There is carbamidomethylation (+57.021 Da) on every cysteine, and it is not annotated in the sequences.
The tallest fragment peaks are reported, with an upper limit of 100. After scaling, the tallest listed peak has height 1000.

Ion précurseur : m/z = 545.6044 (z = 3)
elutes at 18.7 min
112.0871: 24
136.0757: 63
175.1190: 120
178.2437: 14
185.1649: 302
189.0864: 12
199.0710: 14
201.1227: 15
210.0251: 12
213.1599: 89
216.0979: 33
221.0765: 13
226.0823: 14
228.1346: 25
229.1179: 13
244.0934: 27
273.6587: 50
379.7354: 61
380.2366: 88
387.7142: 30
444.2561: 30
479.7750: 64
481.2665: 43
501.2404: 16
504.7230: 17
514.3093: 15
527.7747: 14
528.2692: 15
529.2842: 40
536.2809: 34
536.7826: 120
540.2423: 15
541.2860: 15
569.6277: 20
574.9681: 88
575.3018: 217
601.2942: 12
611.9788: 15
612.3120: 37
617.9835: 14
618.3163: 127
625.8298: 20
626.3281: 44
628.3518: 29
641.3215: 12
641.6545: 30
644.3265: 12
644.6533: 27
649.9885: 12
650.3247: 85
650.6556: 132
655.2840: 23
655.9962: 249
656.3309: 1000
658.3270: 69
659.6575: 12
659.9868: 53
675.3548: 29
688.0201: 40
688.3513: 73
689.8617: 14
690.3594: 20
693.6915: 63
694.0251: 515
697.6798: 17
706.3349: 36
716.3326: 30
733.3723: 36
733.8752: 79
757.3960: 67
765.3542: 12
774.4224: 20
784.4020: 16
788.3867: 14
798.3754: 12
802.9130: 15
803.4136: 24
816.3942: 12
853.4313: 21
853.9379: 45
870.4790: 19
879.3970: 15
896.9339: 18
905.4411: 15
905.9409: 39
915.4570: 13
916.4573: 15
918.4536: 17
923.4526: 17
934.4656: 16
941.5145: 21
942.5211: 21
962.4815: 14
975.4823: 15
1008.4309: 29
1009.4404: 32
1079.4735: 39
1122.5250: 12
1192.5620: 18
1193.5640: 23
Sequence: RDSLENTLTETEAR
Posterior probability: 25%
Measured neutral mass: 1633.791 Da
Peak assignments: y1 175.1190; y6 706.3349; b5 601.2942; b7 816.3942; b7-H2O 798.3754; a7 788.3867; immonium R-NH3 112.0871

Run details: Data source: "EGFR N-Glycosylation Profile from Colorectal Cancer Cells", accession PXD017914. The material is from Homo sapiens. The sample: material: EGFR immunoprecipitate from colorectal cancer cells (in-gel digest); extract: EGFR immunoprecipitation, ~170 kDa gel band. Protease: trypsin. The instrument in this experiment was Orbitrap Fusion; ions were fragmented by HCD.